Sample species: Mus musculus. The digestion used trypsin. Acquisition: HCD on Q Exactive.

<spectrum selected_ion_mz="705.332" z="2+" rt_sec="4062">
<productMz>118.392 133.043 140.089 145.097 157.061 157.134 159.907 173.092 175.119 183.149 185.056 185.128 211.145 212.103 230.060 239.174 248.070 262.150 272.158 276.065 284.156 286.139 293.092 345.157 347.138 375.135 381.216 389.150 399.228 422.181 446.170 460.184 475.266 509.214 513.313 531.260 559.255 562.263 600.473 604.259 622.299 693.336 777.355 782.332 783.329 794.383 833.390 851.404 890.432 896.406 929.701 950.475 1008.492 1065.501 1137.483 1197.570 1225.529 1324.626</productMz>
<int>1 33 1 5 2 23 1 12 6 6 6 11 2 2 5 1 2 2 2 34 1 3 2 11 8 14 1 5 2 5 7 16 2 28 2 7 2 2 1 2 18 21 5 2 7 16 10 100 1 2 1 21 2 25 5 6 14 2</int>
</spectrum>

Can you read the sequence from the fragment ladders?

The neutral mass of the precursor (m/z 705.332, 2+) is 1408.649 Da.

y series, read from the C-terminus, starting from water plus a proton (19.018):
y1 175.119: +156.101 = R
y2 262.150: +87.031 = S
y3 422.181: +160.031 = C(+57.02)
y4 509.214: +87.033 = S
y5 622.299: +113.085 = L/I
y6 693.336: +71.037 = A
y7 794.383: +101.047 = T
y8 851.404: +57.021 = G
y9 950.475: +99.071 = V
y10 1065.501: +115.026 = D
y11 1225.529: +160.028 = C(+57.02)
Step from the final y ion to the whole peptide (MH+): 184.13 = a gap, perhaps A + L/I

The b ions, taken from the N-terminus, build up from a proton (1.007):
b2 185.128: +184.121 = a gap, perhaps A + L/I
b3 345.157: +160.029 = C(+57.02)
b4 460.184: +115.027 = D
b5 559.255: +99.071 = V

These steps get as far as [184.121 Da]C[Carbamidomethyl]DVGTALSC[Carbamidomethyl]SR, leaving the gaps open. I and L are not distinguished.

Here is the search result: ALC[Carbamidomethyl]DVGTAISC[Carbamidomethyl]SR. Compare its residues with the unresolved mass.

184.121 Da is AL, whose residues add up to 184.121.
Calculated mass 1408.644 Da; observed 1408.649 Da.

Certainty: high, 99%
Ions assigned: 133.043 -> Imm-C(cam), 145.097 -> internal TA-CO, 157.134 -> a2, 173.092 -> internal TA, 175.119 -> y1, 185.128 -> b2, 230.060 -> internal SC[Carbamidomethyl]-H2O, 248.070 -> internal SC[Carbamidomethyl], 262.150 -> y2, 272.158 -> internal AIS, 276.065 -> internal C[Carbamidomethyl]D, 345.157 -> b3, 375.135 -> internal C[Carbamidomethyl]DV, 389.150 -> internal LC[Carbamidomethyl]D, 422.181 -> y3, 460.184 -> b4, 509.214 -> y4, 531.260 -> a5, 559.255 -> b5, 604.259 -> y11-H2O++, 622.299 -> y5, 693.336 -> y6, 777.355 -> y7-NH3, 794.383 -> y7, 833.390 -> y8-H2O, 851.404 -> y8, 950.475 -> y9, 1065.501 -> y10, 1225.529 -> y11